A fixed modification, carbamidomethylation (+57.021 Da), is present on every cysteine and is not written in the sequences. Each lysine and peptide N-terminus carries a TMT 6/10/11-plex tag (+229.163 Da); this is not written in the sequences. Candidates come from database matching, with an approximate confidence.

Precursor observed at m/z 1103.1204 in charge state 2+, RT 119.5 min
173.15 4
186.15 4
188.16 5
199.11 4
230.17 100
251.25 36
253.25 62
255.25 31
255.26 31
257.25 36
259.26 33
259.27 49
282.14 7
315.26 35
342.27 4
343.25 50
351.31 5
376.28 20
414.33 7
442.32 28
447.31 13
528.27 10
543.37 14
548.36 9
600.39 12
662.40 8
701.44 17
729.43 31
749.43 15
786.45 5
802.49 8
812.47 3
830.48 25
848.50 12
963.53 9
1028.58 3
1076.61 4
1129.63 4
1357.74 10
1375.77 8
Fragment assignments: y(1) at 376.28 | y(2) at 447.31 | y(3) at 548.36 | y(4) at 662.40 | y(5) at 749.43 | y(6) at 848.50 | y(7) at 963.53 | y(8) at 1076.61 | y(11) at 1375.77 | b(1) at 343.25 | b(2) at 442.32 | b(3) at 543.37 | b(4) at 600.39 | b(5) at 729.43 | b(6) at 830.48 | b(8) at 1028.58 | b(9) at 1129.63 | b(11) at 1357.74 | b(6)-H2O at 812.47 | a(1) at 315.26 | a(2) at 414.33 | a(5) at 701.44 | a(6) at 802.49 | internal TP at 199.11 | internal PTTID at 528.27 | intact tag at 230.17
Best candidate: IVTGETPTTIDVSNTAK - confident, 99%
Modifications: only the fixed ones
Elemental formula: C90[13C]8H167N21[15N]2O33
Error: -2.0 ppm
Matched intensity: 60%
Bonds covered: 15 of 16
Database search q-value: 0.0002
Source protein: Hemicentin (MGAL_10B047027, A0A8B6FU41)
Residues: 1986-2002
Protein's organism: Mytilus galloprovincialis
Neutral mass: 2204.226 Da

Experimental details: Taxon: Mytilus galloprovincialis. The sample: material: oocytes; multiplexed conditions: seawater control, DMSO 1.5 M, ethylene glycol 1.5 M, each cryoprotectant with flash freezing or monitored slow freezing; fraction: 5. Cleavage enzyme: trypsin. The data come from LTQ Orbitrap Elite.